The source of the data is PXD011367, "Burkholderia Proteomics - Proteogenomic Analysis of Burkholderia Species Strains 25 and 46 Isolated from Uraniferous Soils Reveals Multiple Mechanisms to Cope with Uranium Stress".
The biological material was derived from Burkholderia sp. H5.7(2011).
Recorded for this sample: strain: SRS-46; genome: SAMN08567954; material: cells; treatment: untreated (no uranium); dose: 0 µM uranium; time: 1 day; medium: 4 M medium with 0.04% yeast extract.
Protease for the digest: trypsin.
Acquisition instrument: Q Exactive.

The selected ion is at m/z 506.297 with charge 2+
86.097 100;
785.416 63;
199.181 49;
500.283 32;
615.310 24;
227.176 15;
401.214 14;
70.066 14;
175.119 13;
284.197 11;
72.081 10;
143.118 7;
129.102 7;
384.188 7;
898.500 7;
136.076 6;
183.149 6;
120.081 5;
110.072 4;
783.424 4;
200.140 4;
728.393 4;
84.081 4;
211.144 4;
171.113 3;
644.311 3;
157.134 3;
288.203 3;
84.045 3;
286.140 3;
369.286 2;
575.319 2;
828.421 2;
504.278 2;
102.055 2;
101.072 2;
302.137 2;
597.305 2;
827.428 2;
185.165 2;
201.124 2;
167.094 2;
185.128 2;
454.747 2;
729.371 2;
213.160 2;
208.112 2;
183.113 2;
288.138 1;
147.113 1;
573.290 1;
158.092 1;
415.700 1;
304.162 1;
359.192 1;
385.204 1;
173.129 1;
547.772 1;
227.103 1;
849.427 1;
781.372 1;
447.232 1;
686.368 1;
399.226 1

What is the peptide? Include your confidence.
LLGIDVPER, confident, 99%

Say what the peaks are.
{"imm. L/I": 86.097, "y7": 785.416, "a2": 199.181, "y4": 500.283, "y5": 615.310, "b2": 227.176, "y3": 401.214, "imm. P": 70.066, "y1": 175.119, "b3": 284.197, "imm. V": 72.081, "int(LG-CO)": 143.118, "y3-NH3": 384.188, "y8": 898.500, "y6": 728.393, "int(LG)": 171.113, "imm. E-H2O": 84.045, "int(GID)": 286.140, "imm. E": 102.055, "y5-H2O": 597.305, "y1-NH3": 158.092, "y2": 304.162, "int(PE)": 227.103, "int(LGID)": 399.226}

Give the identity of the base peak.
The signal at m/z 86.097 corresponds to imm. L/I, namely the immonium ion of leucine or isoleucine.

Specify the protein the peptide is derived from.
NADH-quinone oxidoreductase subunit D (nuoD, A0A102L5Y5, Burkholderia ubonensis), residues 85 to 93; it is shared, with other genes numbering 1.

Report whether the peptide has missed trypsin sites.
There are none.